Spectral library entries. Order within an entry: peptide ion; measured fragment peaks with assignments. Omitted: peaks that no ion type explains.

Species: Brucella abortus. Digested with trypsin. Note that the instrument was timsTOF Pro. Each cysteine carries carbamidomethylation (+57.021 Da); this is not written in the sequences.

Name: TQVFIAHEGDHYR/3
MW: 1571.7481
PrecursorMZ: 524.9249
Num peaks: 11
329.179 13 b3
457.198 20 y7 2+
475.245 14 y3
492.723 34 y8 2+
549.263 10 y9 2+
622.792 100 y10 2+
647.287 11 y5
672.326 73 y11 2+
776.341 20 y6
913.386 14 y7
984.427 34 y8
ID confidence: 99%

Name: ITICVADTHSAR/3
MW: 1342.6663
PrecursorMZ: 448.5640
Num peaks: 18
246.157 8 y2
274.121 6 internal IC
331.142 5 internal CVA
333.188 22 y3
343.663 5 y6 2+
375.171 11 internal TIC
379.179 6 y7 2+
470.246 13 y4
508.734 16 y9 2+
565.277 7 y10 2+
571.294 48 y5
686.321 64 y6
739.346 17 y7-H2O
757.358 100 y7
856.427 58 y8
998.442 17 y9-H2O
999.428 5 y9-NH3
1016.451 19 y9
ID confidence: 99%

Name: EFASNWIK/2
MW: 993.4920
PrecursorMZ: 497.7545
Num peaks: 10
249.126 14 a2
259.108 14 b2-H2O
330.147 18 b3-H2O
446.280 7 y3
560.324 39 y4
647.350 100 y5
700.380 9 y6-H2O
717.301 11 b6-H2O
718.392 69 y6
865.451 9 y7
ID confidence: 99%

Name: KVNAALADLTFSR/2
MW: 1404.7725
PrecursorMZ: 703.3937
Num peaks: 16
392.194 1 y3-NH3
409.212 1 y3
510.266 3 y4
569.372 1 a6
597.375 2 b6
623.353 9 y5
668.410 2 b7
694.881 4 parent-NH3 2+
738.377 3 y6
783.433 2 b8
809.416 11 y7
922.497 7 y8
993.529 3 y9
1064.586 2 y10
1178.615 7 y11
1405.781 100 parent
ID confidence: 99%